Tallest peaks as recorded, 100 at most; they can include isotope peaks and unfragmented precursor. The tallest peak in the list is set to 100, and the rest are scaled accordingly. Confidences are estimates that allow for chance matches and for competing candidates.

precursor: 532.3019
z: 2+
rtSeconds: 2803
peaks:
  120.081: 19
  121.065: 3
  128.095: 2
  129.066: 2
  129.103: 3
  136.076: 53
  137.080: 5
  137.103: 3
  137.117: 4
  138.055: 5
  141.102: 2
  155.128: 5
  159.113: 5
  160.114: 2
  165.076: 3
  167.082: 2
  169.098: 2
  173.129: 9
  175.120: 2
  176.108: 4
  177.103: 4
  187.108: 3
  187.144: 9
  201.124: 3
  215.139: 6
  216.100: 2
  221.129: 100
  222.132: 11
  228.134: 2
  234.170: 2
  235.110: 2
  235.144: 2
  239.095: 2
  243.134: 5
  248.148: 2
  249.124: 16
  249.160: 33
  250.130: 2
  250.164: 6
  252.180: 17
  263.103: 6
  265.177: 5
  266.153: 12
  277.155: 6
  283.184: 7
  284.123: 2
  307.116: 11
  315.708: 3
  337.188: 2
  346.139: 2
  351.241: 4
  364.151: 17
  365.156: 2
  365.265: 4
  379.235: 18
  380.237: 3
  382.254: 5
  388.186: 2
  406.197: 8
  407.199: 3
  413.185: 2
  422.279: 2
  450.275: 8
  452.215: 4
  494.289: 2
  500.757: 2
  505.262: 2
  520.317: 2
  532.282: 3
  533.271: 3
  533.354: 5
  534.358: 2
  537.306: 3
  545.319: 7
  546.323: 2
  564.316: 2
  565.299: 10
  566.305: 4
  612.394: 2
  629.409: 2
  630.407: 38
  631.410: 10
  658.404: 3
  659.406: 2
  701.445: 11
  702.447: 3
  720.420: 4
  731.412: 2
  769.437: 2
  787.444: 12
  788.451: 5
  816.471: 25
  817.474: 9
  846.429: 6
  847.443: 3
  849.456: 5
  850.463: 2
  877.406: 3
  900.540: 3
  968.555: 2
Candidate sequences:
* YIEIYVQK(+8.01) [confident]
PTMs: a heavy SILAC label on K8; Calculated monoisotopic mass: 1062.5841 Da; Precursor error: +4.8 ppm; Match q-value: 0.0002; Observed mass: 1062.589 Da; Order taken from the database: none
What each peak is: 136.076 immonium Y, 137.080 immonium Y isotope, 137.117 y1-H2O, 155.128 y1, 249.160 a2, 250.164 a2 isotope, 265.177 y2-H2O, 277.155 b2, 283.184 y2, 382.254 y3, 388.186 b3-H2O, 406.197 b3, 407.199 b3 isotope, 545.319 y4, 546.323 y4 isotope, 658.404 y5, 659.406 y5 isotope, 769.437 y6-H2O, 787.444 y6, 788.451 y6 isotope, 900.540 y7

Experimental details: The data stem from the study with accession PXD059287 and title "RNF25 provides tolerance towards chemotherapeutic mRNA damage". The sample analysed here came from Homo sapiens. Experimental condition: strain: HAP1; material: cells; dose: 5 µM; time: 4 hours; extract: diGly (ubiquitin remnant) peptide enrichment. Peptides were generated by digestion with trypsin. Tandem mass spectra were obtained on Q Exactive Plus by means of HCD fragmentation.